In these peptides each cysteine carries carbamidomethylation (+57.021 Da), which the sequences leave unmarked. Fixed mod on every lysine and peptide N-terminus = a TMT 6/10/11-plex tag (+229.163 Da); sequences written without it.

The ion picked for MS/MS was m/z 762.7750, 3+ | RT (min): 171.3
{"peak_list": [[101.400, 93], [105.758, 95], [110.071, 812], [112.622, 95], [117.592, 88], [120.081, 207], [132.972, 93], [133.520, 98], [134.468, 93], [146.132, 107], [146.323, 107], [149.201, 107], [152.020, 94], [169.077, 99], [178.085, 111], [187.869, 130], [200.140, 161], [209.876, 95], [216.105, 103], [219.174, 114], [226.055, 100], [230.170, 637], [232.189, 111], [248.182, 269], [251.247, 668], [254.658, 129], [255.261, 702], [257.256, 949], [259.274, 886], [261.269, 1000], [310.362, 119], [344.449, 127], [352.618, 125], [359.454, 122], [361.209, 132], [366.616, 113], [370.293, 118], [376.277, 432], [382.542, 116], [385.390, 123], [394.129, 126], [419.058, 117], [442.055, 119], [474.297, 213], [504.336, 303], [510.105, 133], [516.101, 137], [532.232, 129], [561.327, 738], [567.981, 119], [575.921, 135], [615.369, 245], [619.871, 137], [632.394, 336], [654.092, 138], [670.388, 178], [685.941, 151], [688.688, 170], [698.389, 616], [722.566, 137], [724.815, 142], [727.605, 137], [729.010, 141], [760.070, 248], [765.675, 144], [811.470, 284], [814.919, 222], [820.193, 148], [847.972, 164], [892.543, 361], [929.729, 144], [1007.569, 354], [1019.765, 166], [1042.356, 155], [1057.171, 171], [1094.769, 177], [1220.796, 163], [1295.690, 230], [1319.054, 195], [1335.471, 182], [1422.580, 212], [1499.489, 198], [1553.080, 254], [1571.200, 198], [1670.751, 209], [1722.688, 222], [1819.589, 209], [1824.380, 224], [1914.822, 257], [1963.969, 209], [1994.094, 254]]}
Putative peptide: MISHLNIQIDFLQQK, near certain
Modifications: only the fixed ones
Molecular formula: C98[13C]8H174N24[15N]2O27S
Calculated mass: 2285.2972 Da
Mass error: +2.6 ppm
Precursor neutral mass: 2285.303 Da
Residues whose order the peaks leave open: N6-I9, F11-L12
Peak identities:
110.071 → immonium H
561.327 → b3
230.170 → whole tag
698.389 → b4
376.277 → y1
892.543 → y5
1007.569 → y6
632.394 → y3
504.336 → y2
811.470 → b5
615.369 → y3-17
474.297 → b2
120.081 → immonium F
670.388 → a4
361.209 → b1

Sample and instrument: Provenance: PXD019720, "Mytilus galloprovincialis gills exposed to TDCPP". The sample material stems from Mytilus galloprovincialis. Recorded for this sample: run type: fraction series; material: gills; mixed conditions: control, solvent control (acetone) and TDCPP 10 µg/L at 7 and 28 days; extract: high pH reversed-phase peptide fraction; fraction: fraction 8. For digestion, trypsin was used. Instrument: LTQ Orbitrap Elite.